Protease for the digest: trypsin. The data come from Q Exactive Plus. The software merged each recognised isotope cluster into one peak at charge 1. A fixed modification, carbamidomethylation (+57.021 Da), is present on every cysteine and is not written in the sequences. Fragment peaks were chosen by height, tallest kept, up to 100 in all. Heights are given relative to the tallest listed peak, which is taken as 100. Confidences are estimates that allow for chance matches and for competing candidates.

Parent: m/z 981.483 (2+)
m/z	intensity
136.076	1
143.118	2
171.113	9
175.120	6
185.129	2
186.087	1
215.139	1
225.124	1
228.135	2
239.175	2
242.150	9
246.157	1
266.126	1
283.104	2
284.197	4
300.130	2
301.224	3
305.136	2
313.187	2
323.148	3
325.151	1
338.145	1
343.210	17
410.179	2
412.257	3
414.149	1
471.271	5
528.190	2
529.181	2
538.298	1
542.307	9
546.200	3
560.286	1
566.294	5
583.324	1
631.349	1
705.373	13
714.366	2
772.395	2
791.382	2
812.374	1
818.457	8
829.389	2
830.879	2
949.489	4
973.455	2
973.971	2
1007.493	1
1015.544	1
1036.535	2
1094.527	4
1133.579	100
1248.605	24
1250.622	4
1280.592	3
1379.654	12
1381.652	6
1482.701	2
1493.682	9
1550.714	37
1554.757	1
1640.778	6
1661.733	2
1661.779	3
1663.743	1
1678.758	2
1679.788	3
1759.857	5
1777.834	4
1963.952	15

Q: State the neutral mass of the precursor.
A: By the relation M = (m/z − 1.00728) × 2, M is 1960.951 Da.

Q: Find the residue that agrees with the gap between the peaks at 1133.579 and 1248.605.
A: The difference is 115.026, which corresponds to aspartate (D), residue mass 115.027.

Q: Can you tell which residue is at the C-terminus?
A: Arginine (R).

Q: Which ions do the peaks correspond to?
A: 175.12 = y1 +R | 246.16 = y2 +A | 343.21 = y3 +P | 471.27 = y4 +Q | 542.31 = y5 +A | 705.37 = y6 +Y | 818.46 = y7 +L | 949.49 = y8 +M | 1036.54 = y9 +S | 1133.58 = y10 +P | 1248.61 = y11 +D | 1379.65 = y12 +M | 1493.68 = y13 +N | 1550.71 = y14 +G | 1678.76 = y15 +Q | 171.11 = b2 +VA | 284.20 = b3 +L | 412.26 = b4 +Q | 583.32 = b6 +GN | 714.37 = b7 +M | 829.39 = b8 +D | 1661.73 = y15-NH3 | 830.88 = y15-H2O++ | 566.29 = b6-NH3 | 812.37 = b8-NH3 | 143.12 = a2 | 185.13 = int(AL) | 186.09 = int(QG) | 242.15 = int(LQ) | 300.13 = int(QGN) | 313.19 = int(ALQ) | 136.08 = imm. Y

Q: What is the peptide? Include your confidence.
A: VALQGNMDPSMLYAQPAR (99%)